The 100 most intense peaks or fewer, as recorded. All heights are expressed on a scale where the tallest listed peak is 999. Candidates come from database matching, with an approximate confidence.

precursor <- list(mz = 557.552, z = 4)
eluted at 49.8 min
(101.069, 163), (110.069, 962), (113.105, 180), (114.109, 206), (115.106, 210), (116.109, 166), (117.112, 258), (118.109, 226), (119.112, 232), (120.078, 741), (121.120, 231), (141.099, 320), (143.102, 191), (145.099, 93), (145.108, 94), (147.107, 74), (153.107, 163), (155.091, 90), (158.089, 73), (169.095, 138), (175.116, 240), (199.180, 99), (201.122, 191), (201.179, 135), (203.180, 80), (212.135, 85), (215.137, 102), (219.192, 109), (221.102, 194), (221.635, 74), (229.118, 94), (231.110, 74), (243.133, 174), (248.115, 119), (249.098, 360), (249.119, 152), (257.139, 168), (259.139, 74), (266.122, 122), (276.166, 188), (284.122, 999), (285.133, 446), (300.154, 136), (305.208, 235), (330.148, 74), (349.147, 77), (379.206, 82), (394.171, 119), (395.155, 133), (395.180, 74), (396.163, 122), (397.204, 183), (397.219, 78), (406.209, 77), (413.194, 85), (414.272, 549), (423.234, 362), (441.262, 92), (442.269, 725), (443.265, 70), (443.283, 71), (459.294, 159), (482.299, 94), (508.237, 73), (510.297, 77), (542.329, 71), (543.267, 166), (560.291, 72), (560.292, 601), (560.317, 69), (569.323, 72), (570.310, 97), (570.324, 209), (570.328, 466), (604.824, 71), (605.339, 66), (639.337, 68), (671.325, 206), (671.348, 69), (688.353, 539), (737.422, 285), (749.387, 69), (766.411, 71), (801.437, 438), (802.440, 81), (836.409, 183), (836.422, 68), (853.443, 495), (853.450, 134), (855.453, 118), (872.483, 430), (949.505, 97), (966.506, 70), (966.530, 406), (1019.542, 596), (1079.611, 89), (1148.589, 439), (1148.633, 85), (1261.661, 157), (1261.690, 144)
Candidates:
- (+304.21)-HQPADLLEFALQHFTR	0.99
Formula: C95[13C]7H155N28[15N]O27
Share of listed intensity explained: 66%
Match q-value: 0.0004
Species: Mus musculus
Observed mass: 2226.179 Da
Order not shown by the fragments: P3-D5
Peaks accounted for: 175.12 y_1 +R, 276.17 y_2 +T, 423.23 y_3 +F, 560.29 y_4 +H, 688.35 y_5 +Q, 801.44 y_6 +L, 872.48 y_7 +A, 1019.54 y_8 +F, 1148.59 y_9 +E, 1261.66 y_10 +L, 442.27 b_1 +(+304.21)-H, 221.64 b_1²⁺, 570.33 b_2 +Q, 853.45 b_5 +PAD, 966.53 b_6 +L, 1079.61 b_7 +L, 604.82 b_8²⁺ +E, 158.09 y_1-NH3, 259.14 y_2-NH3, 406.21 y_3-NH3, 543.27 y_4-NH3, 671.33 y_5-NH3, 855.45 y_7-NH3, 836.42 b_5-NH3, 949.51 b_6-NH3, 414.27 a_1, 542.33 a_2, 169.10 internal PA, 201.12 internal DL-CO, 215.14 internal LE-CO, 229.12 internal DL, 243.13 internal LE, 257.14 internal HF-CO, 266.12 internal QH, 284.12 internal PAD, 285.13 internal HF, 300.15 internal ADL, 379.21 internal LQH, 397.20 internal PADL, 413.19 internal QHF, 639.34 internal PADLLE, 101.07 Imm-Q, 110.07 Imm-H, 113.11 reporter, 114.11 reporter, 115.11 reporter, 116.11 reporter, 117.11 reporter, 118.11 reporter, 119.11 reporter, 121.12 reporter, 802.44 y_6+i

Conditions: Sample source (organism): Mus musculus. Sample conditions: material: cultured fibroblast cells; time: 24 h treatment; medium: DMEM with 10% fetal bovine serum; mixed in run: normal NIH-3T3 and Ras-transformed NIH-3T3 cells treated with vehicle (DMSO), geldanamycin, PU-H71 or pochoxime A. Proteins were cut into peptides with trypsin. The peptides were measured on TripleTOF 5600.